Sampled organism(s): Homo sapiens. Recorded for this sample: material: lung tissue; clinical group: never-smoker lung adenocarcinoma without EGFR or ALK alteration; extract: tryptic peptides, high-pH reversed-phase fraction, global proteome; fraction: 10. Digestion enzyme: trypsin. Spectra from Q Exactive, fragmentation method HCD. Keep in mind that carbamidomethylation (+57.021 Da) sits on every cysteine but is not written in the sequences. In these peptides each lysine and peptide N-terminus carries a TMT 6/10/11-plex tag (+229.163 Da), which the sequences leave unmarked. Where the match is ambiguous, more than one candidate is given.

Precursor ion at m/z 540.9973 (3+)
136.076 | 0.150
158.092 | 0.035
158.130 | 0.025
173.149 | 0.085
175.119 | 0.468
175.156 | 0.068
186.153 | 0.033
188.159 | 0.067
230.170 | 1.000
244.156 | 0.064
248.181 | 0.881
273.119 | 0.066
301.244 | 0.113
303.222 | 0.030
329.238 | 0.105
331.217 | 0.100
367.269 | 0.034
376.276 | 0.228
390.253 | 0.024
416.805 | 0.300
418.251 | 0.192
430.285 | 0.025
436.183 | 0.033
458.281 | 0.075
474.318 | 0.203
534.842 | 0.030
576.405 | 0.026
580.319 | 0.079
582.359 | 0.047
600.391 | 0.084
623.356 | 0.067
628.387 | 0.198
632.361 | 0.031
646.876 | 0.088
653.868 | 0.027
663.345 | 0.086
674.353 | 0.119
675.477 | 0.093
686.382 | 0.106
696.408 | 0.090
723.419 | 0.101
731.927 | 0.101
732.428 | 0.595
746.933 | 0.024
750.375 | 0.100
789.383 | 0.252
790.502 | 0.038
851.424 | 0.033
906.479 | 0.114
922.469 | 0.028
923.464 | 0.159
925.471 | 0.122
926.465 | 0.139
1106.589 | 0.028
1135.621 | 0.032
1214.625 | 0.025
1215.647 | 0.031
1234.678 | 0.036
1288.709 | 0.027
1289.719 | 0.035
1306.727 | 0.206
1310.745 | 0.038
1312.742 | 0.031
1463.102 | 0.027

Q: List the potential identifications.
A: VETDDVKK [99%]

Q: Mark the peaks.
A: 230.170 tag ion, 416.805 y3 2+, 789.383 b5, 376.276 y1, 474.318 y4 2+, 674.353 b4, 301.244 a1, 329.238 b1, 646.876 y7 2+, 458.281 b2, 623.356 b7 2+, 582.359 y6 2+, 367.269 y2 2+, 430.285 a2